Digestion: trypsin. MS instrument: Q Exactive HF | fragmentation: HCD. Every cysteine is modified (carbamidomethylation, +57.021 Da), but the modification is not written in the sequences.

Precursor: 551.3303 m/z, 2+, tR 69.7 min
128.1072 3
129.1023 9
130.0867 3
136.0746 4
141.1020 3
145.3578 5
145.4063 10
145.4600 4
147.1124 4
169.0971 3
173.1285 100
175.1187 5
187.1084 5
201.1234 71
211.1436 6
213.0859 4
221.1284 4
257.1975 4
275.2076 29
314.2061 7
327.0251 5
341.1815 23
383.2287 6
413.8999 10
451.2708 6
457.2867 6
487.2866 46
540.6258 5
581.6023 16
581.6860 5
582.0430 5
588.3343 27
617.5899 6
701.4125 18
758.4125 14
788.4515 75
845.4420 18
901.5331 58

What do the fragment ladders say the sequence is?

The 2+ precursor at m/z 551.3303 corresponds to a neutral mass of 1100.646 Da.

y fragments, read from the C-terminus, starting with one water and one proton (19.018):
y1 147.1124: +128.0946 = K
y2 275.2076: +128.0952 = K
y4 487.2866: +212.0790 = a gap that may be D + P (this step gives no order)
y5 588.3343: +101.0477 = T
y6 701.4125: +113.0782 = L/I
y7 788.4515: +87.0390 = S
y8 901.5331: +113.0816 = L/I
Between the last y ion and the whole peptide (MH+): 200.12 = a gap that may be L/I + S, or T + V (this step gives no order)

b series read N-terminus first; origin at a proton (1.007):
b2 201.1234: +200.1161 = a gap that may be L/I + S, or T + V (this step gives no order)
b3 314.2061: +113.0827 = L/I

These singly charged ions give only part of the sequence: [200.1161 Da]LSLT[212.0790 Da]KK. Mass does not tell L from I, so L stands for either.

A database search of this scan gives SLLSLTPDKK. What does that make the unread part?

SL accounts for the 200.1161 gap (calc. 200.116).
PD accounts for the 212.0790 gap (calc. 212.080).
Whole peptide: calculated 1100.644 Da, measured 1100.646.

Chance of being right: 99%
Assignments:
y_1: 147.1124
y_2: 275.2076
y_4: 487.2866
y_5: 588.3343
y_6: 701.4125
y_7: 788.4515
y_8: 901.5331
y_8++: 451.2708
b_2: 201.1234
b_3: 314.2061
y_1-H2O: 129.1023
y_1-NH3: 130.0867
y_2-H2O: 257.1975
b_4-H2O: 383.2287
a_2: 173.1285
internal PD: 213.0859
internal PDK: 341.1815